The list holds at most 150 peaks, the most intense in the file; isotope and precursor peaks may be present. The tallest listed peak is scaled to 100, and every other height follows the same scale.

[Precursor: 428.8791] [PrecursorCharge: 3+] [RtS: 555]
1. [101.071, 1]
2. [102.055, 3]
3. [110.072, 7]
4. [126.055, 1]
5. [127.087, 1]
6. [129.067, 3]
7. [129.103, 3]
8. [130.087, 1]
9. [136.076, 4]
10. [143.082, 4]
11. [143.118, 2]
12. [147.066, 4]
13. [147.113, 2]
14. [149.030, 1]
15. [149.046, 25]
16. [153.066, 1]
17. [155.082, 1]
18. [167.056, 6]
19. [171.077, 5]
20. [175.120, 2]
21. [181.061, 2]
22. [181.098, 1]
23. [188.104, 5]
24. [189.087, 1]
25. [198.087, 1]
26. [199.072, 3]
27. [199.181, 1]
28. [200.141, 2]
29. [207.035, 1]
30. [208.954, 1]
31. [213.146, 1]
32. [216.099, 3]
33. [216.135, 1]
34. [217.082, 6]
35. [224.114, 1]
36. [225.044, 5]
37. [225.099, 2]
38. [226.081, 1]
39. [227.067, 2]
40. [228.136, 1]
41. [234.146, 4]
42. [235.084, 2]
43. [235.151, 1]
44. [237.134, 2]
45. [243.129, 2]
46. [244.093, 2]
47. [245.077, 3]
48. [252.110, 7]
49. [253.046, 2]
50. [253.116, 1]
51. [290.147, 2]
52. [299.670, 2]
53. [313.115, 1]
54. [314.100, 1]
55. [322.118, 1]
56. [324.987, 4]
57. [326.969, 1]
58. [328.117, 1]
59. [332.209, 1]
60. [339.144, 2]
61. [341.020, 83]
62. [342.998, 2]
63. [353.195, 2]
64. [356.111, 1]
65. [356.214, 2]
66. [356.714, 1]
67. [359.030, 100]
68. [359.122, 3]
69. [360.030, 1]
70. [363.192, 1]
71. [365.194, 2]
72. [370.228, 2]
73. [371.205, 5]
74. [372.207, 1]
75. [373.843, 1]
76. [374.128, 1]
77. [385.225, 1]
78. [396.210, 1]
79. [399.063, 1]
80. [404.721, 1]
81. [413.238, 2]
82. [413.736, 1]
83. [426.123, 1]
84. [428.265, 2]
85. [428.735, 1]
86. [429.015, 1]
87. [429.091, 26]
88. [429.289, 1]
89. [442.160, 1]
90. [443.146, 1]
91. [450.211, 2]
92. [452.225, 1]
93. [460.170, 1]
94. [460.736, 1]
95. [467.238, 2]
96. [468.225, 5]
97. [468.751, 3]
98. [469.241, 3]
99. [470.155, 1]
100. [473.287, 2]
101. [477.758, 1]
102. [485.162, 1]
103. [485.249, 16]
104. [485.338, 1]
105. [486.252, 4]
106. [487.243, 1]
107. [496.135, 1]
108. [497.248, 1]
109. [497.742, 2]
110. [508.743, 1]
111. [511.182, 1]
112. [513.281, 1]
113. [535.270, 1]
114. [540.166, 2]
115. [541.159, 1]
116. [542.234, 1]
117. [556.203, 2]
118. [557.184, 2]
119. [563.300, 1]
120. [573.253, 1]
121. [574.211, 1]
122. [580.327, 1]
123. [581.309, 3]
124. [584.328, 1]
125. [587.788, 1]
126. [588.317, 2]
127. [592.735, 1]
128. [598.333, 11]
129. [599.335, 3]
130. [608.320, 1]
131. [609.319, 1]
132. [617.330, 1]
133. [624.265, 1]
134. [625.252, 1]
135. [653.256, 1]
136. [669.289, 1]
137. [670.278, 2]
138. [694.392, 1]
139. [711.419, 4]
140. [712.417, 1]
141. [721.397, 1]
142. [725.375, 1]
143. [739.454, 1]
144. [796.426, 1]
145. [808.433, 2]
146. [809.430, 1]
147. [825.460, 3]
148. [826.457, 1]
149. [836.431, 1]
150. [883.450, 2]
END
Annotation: y1 +K (147.11) | y2 +S (234.15) | y3 +H (371.21) | y4 +N (485.25) | y4^2 (243.13) | y5 +I (598.33) | y5^2 (299.67) | y6 +L (711.42) | y6^2 (356.21) | y7 +N (825.46) | y7^2 (413.24) | y8^2 +E (477.76) | y9^2 +D (535.27) | b2 +NT (216.10) | b4 +DE (460.17) | b5 +N (574.21) | y1-18 (129.10) | y1-17 (130.09) | y2-18 (216.14) | y3-18 (353.20) | y4-18 (467.24) | y4-17 (468.23) | y5-18 (580.33) | y5-17 (581.31) | y6-17 (694.39) | y7-17 (808.43) | y7-17^2 (404.72) | y8-18^2 (468.75) | y8-17^2 (469.24) | b2-18 (198.09) | b2-17 (199.07) | b3-18 (313.12) | b3-17 (314.10) | b4-18 (442.16) | b4-17 (443.15) | b5-18 (556.20) | b5-17 (557.18) | b6-18 (669.29) | b6-17 (670.28) | a2 (188.10) | int. NHS (339.14) | int. DEN (359.12) | int. INH (365.19) | int. INHS (452.23) | immonium E (102.06) | immonium H (110.07) | y2 M+1 (235.15) | y6^2 M+1 (356.71) | y3 M+1 (372.21) | y7^2 M+1 (413.74) | y4 M+1 (486.25) | y5 M+1 (599.34) | y6 M+1 (712.42) | y7-17 M+1 (809.43) | y7 M+1 (826.46)
Putative peptide: NTDENLINHSK 99%
Modified residues: none
Chemical formula: C52H85N17O21
Calculated monoisotopic mass: 1283.6106 Da
Precursor error: +3.8 ppm
Matched intensity: 27%
Cleavages seen: 9 of 10
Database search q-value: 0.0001
Protein's organism: Saccharomyces cerevisiae

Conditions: Organism of origin: Saccharomyces cerevisiae. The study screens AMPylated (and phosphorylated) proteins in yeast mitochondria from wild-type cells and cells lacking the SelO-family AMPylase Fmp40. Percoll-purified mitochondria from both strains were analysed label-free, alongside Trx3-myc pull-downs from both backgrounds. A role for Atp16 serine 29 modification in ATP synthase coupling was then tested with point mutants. Recorded for this sample: material: mitochondria; genotype: fmp40 deletion; method: Orbitrap Exploris 480, DDA positive mode. The proteins underwent trypsin digestion. Which fragmentation method? HCD.